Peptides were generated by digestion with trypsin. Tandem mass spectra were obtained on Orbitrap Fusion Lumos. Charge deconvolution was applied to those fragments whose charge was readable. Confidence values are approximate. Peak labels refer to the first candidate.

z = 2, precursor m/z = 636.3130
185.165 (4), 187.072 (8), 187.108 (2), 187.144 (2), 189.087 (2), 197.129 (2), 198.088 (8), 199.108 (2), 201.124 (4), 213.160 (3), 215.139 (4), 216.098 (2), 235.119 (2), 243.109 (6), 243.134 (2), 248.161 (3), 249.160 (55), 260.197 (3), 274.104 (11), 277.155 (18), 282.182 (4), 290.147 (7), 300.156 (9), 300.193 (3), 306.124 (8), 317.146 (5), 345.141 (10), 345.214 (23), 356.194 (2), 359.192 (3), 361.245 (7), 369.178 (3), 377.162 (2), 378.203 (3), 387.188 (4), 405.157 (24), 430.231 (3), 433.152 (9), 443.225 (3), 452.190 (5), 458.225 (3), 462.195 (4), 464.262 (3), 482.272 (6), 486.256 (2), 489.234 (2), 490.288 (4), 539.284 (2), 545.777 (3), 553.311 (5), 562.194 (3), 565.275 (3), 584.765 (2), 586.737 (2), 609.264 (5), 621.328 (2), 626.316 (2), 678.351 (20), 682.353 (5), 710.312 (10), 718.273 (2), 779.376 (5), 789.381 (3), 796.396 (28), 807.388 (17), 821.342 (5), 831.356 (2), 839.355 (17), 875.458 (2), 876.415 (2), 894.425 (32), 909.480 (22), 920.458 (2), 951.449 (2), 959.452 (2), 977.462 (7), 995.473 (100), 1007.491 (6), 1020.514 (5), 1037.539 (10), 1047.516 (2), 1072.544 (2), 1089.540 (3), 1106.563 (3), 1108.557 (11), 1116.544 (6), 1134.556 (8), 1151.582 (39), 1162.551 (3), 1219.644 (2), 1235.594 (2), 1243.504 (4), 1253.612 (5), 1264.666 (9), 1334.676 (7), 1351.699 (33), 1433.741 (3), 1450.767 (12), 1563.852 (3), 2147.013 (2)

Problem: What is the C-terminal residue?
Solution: Lysine, symbol K.

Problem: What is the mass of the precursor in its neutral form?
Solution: Neutral mass = 2 × (m/z − 1.00728) = 1270.611 Da.

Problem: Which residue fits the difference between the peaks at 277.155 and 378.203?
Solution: It works out to 101.048, which fits threonine (T) (residue mass 101.048).

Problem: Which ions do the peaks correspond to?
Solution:
a2 249.160
y2 260.197
int SEG 274.104
b2 277.155
y3 361.245
b3 378.203
y9-H2O^2 489.234
y4 490.288
y10-H2O^2 545.777
y5 621.328
y6 678.351
y7-H2O 789.381
y7 807.388
y8-H2O 876.415
y8 894.425
y9-H2O 977.462
y9 995.473
y10 1108.557

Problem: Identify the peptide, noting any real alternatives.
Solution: YLTSEGMETLK
Probability: 99%